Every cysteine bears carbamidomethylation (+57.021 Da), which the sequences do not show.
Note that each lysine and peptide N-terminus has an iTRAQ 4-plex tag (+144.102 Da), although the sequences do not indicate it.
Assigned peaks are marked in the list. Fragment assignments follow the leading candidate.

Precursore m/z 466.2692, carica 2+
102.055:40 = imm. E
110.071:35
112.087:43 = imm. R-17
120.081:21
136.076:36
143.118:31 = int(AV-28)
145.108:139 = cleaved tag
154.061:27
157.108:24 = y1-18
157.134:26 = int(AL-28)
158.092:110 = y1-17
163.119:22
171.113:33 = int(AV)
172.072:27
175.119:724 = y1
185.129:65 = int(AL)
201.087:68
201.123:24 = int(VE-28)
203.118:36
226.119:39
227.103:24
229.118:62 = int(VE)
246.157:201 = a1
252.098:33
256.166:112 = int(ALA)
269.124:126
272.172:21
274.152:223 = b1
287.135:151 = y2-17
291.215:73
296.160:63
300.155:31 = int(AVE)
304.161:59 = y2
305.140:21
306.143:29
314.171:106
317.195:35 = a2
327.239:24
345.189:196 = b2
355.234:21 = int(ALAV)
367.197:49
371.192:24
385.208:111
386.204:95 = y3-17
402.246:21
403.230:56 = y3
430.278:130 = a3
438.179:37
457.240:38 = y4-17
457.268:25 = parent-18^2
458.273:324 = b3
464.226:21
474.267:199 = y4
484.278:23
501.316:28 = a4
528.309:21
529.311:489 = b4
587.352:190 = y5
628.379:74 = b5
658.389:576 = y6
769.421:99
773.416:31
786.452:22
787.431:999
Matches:
1) EALAVER | 99%
Modifications: only the fixed ones; Mass error: -1.9 ppm; Intensity explained: 67%; Backbone bonds with an ion: 6 of 6; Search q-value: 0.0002; Protein: Lon protease homolog, mitochondrial (Lonp1, Q8CGK3); Position in protein: 943-949; Species: Mus musculus; Measured neutral mass: 930.524 Da

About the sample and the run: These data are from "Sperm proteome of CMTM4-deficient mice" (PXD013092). In terms of species, the sample is from Mus musculus. Sample details: material: sperm; itraq mix: Cmtm4 knockout and wild type. Digestion enzyme: trypsin. Instrument = Q Exactive.